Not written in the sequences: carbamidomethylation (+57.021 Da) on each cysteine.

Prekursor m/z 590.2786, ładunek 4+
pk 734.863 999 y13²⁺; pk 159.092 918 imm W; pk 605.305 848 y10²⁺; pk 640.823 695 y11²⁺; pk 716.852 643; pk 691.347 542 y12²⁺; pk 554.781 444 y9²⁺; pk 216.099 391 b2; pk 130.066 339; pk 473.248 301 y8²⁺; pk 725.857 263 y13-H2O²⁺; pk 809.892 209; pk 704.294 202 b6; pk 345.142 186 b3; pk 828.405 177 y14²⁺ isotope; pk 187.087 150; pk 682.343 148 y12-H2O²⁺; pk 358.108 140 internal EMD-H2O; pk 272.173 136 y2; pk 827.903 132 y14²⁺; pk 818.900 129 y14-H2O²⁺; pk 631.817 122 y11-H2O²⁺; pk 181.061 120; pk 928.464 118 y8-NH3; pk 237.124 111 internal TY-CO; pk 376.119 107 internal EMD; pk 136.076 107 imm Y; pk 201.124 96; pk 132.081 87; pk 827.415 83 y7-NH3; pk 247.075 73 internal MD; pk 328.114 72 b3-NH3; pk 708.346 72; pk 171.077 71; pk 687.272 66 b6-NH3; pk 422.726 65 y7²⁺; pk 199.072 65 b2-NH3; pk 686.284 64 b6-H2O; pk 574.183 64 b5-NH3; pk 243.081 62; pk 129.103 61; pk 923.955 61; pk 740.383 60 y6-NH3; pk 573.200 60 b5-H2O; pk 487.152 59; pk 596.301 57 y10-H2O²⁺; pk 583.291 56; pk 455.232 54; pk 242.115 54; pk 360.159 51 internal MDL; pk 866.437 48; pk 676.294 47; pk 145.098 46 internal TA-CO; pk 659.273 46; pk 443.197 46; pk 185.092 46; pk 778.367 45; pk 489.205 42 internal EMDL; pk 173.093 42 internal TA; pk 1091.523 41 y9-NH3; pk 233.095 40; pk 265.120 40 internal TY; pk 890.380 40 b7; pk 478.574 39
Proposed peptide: SQEMDLWSTATYTSSQNRPR (confidence 0.99)
Modified residues: none; Monoisotopic mass: 2357.0706 Da; Precursor error: +6.2 ppm; Protein: Vitrin (VIT, Q6UXI7); Measured neutral mass: 2357.085 Da; Order taken from the database: S1-Q2, M4-L6, S14-R18, P19-R20

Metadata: Sample: Homo sapiens. The protein sample was treated with trypsin for digestion. Fragmentation was done with HCD.